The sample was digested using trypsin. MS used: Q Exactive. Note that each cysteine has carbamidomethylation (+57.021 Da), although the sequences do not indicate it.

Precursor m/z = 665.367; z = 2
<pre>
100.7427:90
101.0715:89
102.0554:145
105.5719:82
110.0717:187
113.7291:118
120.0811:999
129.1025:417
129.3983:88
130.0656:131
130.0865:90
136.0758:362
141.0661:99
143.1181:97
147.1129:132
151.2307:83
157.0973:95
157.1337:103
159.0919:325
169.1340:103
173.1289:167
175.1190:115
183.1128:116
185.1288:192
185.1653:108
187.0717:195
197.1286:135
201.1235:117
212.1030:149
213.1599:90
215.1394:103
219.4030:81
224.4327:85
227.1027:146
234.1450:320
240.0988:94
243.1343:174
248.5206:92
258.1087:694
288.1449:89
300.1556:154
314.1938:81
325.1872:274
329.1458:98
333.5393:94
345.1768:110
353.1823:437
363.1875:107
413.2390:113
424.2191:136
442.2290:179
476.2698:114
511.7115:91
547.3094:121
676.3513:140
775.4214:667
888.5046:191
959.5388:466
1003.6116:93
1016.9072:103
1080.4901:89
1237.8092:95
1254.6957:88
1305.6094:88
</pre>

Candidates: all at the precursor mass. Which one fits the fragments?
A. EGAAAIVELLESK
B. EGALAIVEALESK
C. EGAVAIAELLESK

Answer B: EGALAIVEALESK. b and y ions that find a matching peak: 7 for A, 12 for B and 6 for C.

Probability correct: 0.99
Identified fragments: b3 at 258.11, y7 at 775.42, y9 at 959.54, b4-H2O at 353.18, y1-H2O at 129.10, y2 at 234.15, b2 at 187.07, y8 at 888.50, b5 at 442.23, internal VEA at 300.16, a1 at 102.06, y6 at 676.35, b5-H2O at 424.22, y1 at 147.11, y5 at 547.31, y4 at 476.27, internal AIVE at 413.24, y3-H2O at 345.18, y3 at 363.19, b3-H2O at 240.10, y1-NH3 at 130.09